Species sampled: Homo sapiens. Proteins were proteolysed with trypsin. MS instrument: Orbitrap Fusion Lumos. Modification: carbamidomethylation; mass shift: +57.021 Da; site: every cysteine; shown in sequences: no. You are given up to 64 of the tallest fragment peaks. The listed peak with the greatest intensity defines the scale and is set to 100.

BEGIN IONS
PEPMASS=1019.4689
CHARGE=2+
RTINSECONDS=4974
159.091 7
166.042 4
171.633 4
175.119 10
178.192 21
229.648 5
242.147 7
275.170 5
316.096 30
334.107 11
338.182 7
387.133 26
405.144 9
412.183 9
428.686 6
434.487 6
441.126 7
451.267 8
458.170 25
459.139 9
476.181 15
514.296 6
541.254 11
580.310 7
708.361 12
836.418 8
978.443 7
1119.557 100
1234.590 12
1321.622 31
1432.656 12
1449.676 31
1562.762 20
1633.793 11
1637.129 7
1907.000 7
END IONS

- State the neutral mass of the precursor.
  With 1.00728 as the proton mass, (m/z − 1.00728) × 2 = 2036.923 Da.

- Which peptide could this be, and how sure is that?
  {"EGM[+15.9949]AALQSDPWQQELYR": 0.99}

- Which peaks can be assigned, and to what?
  y1	175.119
y2	338.182
y3	451.267
y4	580.310
y5	708.361
y8	1119.557
y9	1234.590
y10	1321.622
y11	1449.676
y12	1562.762
y13	1633.793
b3	334.107
b4	405.144
b5	476.181
y11-NH3	1432.656
b3-H2O	316.096
b4-H2O	387.133
b5-CH4SO	412.183
b5-H2O	458.170
W immonium	159.091